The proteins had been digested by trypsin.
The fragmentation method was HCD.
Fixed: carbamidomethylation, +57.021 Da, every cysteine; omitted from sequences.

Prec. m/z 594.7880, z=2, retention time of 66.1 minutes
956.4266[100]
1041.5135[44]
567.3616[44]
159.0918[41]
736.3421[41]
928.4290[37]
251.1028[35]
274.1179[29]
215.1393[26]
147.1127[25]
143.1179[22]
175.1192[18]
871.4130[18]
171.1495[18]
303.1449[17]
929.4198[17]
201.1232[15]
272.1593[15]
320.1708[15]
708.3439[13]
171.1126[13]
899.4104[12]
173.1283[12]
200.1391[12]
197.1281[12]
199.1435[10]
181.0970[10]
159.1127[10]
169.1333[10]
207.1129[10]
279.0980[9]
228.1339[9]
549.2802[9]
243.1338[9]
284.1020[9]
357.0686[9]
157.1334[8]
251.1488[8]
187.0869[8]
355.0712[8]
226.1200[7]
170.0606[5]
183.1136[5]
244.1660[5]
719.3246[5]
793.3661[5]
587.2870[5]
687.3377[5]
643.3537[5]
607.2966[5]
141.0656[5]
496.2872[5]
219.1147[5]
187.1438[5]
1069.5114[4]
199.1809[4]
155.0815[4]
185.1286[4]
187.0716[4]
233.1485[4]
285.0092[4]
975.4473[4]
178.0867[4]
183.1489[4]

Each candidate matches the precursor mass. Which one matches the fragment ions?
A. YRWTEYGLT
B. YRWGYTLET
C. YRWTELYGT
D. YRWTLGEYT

Best fit: A

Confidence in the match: 0.99
Explained peaks: 956.4266 [b7+] | 1041.5135 [a8+] | 159.0918 [imm(W)] | 736.3421 [b5+] | 928.4290 [a7+] | 215.1393 [y2-H2O+] | 871.4130 [a6+] | 303.1449 [b2-NH3+] | 272.1593 [y3-H2O+] | 320.1708 [b2+] | 708.3439 [a5+] | 899.4104 [b6+] | 719.3246 [b5-NH3+] | 607.2966 [b4+] | 1069.5114 [b8+] | 233.1485 [y2+]